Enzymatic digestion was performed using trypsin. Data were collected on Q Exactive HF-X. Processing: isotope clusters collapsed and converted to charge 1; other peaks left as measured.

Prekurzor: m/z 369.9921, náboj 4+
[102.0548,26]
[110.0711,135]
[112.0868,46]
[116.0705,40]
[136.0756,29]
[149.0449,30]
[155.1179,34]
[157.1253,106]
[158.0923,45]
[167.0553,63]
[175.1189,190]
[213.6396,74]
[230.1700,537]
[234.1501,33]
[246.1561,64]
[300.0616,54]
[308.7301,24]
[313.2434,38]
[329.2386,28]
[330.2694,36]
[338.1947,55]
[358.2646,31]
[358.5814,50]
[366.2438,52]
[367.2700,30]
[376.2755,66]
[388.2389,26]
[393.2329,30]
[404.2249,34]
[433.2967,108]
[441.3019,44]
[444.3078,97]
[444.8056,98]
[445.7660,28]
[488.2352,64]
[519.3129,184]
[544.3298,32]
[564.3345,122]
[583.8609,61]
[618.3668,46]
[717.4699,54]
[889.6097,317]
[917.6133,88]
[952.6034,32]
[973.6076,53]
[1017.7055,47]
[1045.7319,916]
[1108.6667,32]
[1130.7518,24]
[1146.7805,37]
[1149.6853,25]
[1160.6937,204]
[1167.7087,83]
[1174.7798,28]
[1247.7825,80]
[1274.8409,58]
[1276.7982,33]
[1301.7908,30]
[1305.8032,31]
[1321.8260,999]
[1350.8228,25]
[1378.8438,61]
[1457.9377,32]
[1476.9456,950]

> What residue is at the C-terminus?
Arginine [R].

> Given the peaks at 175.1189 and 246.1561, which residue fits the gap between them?
With a residue mass of 71.0371, alanine (A) matches the gap of 71.0372.

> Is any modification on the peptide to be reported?
Yes. Reportable: a TMT 6/10/11-plex tag on the N-terminus, a TMT 6/10/11-plex tag on K1 and a TMT 6/10/11-plex tag on K3.

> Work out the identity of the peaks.
175.1189: y1 +R, 246.1561: y2 +A, 404.2249: y4 +TG, 445.7660: y6 2+ +EK(+229.16), 358.5814: b3 3+ +(+229.16)-K(+229.16)EK(+229.16), 1174.7798: b4 +T, 158.0923: y1-NH3, 1045.7319: a3, 1146.7805: a4, 1476.9456: precursor, 102.0548: imm. E, 112.0868: imm. R-NH3, 230.1700: tag ion

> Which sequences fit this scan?
(+229.16)-K(+229.16)EK(+229.16)TGAR - very strong, 99%

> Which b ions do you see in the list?
b3 and b4.

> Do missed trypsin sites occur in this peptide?
Cleavage did not occur after K1 and K3; the total is 2.